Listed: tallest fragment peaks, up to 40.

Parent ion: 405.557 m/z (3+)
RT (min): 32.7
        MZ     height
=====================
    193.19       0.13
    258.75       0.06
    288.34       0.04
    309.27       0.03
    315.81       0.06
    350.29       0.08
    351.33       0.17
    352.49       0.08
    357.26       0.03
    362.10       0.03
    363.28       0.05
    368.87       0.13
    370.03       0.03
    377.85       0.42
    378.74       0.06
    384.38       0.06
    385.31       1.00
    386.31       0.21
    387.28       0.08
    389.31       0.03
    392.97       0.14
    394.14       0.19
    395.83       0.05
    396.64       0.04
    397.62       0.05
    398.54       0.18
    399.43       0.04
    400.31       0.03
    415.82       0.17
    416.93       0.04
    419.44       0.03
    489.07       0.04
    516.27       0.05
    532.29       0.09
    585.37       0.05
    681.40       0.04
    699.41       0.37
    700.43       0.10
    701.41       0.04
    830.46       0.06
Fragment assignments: y(3) 385.31; b(6) 699.41; y(3) isotope 386.31; b(7)++ 415.82; y(3)++ 193.19; b(6) isotope 700.43; b(6)++ 350.29; y(4)++ 258.75; y(5)++ 315.81; b(7) 830.46; y(4) 516.27; b(5) 585.37; b(6)-H2O 681.40; y(2) 288.34; b(3) 357.26
What it could be:
1. KVELDNMPLR [99%]
Elemental formula: C52H91N15O16S | Explained intensity: 53% | Bond coverage: 5 of 9 | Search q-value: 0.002 | Neutral mass: 1213.649 Da | Order not shown by the fragments: K1-E3, L4-D5, L9-R10

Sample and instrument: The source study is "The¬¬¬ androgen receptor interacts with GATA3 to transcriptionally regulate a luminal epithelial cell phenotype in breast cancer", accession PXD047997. In terms of species, the sample is from Homo sapiens. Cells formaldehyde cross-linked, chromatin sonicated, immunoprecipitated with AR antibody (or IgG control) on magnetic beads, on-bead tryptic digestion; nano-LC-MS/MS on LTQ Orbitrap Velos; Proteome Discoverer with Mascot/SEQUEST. The protein sample was treated with trypsin for digestion. Recorded with CID fragmentation (instrument: LTQ Orbitrap Velos). Fragment tolerance: 0.5 m/z.